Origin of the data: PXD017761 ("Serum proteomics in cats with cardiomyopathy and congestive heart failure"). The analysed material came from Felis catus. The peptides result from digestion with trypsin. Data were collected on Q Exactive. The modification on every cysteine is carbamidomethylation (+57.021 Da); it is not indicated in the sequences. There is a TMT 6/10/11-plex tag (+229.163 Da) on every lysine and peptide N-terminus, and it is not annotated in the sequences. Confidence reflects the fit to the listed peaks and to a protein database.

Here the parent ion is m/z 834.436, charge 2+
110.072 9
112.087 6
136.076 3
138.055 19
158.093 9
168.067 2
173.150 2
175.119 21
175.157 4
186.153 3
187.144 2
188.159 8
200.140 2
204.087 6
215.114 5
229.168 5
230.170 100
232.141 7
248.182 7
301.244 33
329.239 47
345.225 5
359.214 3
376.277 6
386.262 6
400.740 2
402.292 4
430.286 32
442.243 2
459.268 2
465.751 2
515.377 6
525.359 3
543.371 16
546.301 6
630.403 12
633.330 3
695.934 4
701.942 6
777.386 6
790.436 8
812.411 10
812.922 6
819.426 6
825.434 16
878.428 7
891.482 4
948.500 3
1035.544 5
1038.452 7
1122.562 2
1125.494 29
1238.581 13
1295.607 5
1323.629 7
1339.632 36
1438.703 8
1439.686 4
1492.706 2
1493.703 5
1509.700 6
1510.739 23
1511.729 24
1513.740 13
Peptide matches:
  VTISCTGSSSNIGR	almost certain, 99%
Modified residues: only the fixed ones; Theoretical neutral mass: 1666.8511 Da; Matched intensity: 68%; Bond coverage: 13 of 13
Labelled peaks:
175.119	y1
232.141	y2
345.225	y3
459.268	y4
546.301	y5
633.330	y6
777.386	y8
878.428	y9
1038.452	y10
1125.494	y11
1238.581	y12
1339.632	y13
329.239	b1
430.286	b2
543.371	b3
630.403	b4
790.436	b5
891.482	b6
948.500	b7
1035.544	b8
1122.562	b9
1323.629	b11
158.093	y1-NH3
215.114	y2-NH3
442.243	y4-NH3
525.359	b3-H2O
301.244	a1
402.292	a2
515.377	a3
825.434	prec-H2O 2+
112.087	Imm-R-NH3
230.170	tag ion